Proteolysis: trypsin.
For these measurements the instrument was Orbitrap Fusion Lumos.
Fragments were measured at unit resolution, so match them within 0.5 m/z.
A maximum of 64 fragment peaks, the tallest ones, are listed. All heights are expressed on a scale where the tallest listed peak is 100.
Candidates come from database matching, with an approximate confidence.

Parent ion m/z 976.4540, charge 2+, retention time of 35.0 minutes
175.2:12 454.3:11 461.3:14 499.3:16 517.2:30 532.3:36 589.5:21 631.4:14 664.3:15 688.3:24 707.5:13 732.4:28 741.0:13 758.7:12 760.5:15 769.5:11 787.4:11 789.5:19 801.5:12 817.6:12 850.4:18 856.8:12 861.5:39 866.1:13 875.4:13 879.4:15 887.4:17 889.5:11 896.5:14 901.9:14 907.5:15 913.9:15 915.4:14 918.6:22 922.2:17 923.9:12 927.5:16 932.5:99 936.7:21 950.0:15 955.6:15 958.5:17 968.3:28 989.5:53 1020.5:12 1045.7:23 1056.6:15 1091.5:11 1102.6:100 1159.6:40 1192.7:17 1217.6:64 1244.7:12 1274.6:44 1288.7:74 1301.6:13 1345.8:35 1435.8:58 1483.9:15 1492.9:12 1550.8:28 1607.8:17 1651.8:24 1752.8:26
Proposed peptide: AATTD(cam)FADGIAETVAGNDR
P(correct): 35%
Not ruled out: (cam)-AATTDFADGIAETVAGNDR (confidence 20%)
Observed mass: 1950.893 Da
Marked peaks under the best match: 175.2 -> y1, 461.3 -> y4, 499.3 -> b5-H2O, 517.2 -> b5, 532.3 -> y5, 631.4 -> y6, 664.3 -> b6, 707.5 -> a7, 732.4 -> y7, 850.4 -> b8, 861.5 -> y8, 879.4 -> a9, 889.5 -> b9-H2O, 907.5 -> b9, 932.5 -> y9, 1020.5 -> b10, 1045.7 -> y10, 1091.5 -> b11, 1102.6 -> y11, 1217.6 -> y12, 1288.7 -> y13, 1435.8 -> y14, 1607.8 -> y15